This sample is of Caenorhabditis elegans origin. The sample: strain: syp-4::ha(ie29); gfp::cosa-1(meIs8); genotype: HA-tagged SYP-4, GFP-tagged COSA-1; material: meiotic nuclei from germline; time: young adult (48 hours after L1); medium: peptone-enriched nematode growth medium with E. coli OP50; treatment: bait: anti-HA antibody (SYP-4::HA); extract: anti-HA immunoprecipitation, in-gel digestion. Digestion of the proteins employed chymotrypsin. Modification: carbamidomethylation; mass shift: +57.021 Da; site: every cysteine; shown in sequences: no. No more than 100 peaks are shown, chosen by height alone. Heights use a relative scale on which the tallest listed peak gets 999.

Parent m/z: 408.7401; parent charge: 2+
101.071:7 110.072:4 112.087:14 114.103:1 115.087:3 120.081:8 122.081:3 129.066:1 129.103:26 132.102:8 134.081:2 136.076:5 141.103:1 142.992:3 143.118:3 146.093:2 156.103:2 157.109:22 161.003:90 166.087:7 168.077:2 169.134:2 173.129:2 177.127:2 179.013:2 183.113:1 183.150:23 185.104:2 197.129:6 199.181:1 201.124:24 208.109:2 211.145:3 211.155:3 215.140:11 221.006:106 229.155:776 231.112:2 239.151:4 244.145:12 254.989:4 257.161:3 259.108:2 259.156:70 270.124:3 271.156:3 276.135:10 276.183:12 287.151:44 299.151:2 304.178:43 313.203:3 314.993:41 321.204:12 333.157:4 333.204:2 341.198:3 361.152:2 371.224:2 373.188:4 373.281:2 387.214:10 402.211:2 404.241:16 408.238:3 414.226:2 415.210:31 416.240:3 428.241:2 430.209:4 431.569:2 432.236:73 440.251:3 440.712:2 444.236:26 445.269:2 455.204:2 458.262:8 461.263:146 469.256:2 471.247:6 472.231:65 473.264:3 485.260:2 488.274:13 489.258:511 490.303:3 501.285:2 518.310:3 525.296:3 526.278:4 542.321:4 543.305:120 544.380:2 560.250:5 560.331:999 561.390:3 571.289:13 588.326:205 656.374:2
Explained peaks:
y1 +L	132.10
y2 +P	229.16
b2 +RF	304.18
b3 +Q	432.24
b4 +G	489.26
b5 +V	588.33
y2-H2O	211.15
b2-NH3	287.15
b3-H2O	414.23
b3-NH3	415.21
b4-H2O	471.25
b4-NH3	472.23
a2	276.18
a3	404.24
a4	461.26
a5	560.33
internal VP-CO	169.13
internal VP	197.13
internal FQ	276.14
internal FQG	333.16
Q immonium	101.07
R-NH3 immonium	112.09
F immonium	120.08
Peptide: RFQGVPL (0.98)
Calculated monoisotopic mass: 815.4654 Da
Error: +0.3 ppm
Intensity explained: 79%
From protein: ATP synthase F(0) complex subunit B2, mitochondrial (asb-2, Q19126)
Organism: Caenorhabditis elegans
Peptide ends: one end was not made by the enzyme
Order taken from the database: R1-F2